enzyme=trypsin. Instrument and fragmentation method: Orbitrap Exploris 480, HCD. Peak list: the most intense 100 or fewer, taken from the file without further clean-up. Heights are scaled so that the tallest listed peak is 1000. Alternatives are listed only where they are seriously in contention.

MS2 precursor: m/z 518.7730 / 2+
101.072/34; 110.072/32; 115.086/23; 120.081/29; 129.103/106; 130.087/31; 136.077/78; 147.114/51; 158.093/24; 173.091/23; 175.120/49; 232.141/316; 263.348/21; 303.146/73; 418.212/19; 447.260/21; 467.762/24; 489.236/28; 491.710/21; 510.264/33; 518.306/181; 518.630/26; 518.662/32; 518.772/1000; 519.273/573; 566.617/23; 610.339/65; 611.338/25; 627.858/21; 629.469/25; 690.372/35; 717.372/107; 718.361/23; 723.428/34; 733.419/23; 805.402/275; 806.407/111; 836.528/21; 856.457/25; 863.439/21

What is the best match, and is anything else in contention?
1) YRWLADGR, probability 0.99

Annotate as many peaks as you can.
175.120 → y1
232.141 → y2
418.212 → y4
717.372 → y6
690.372 → b5
805.402 → b6
158.093 → y1-17
856.457 → y7-17
303.146 → b2-17
510.264 → p-17^2+
518.772 → p^2+
136.077 → Imm-Y
519.273 → p^2+ 13C
806.407 → b6 13C

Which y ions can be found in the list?
y1, y2, y4 and y6.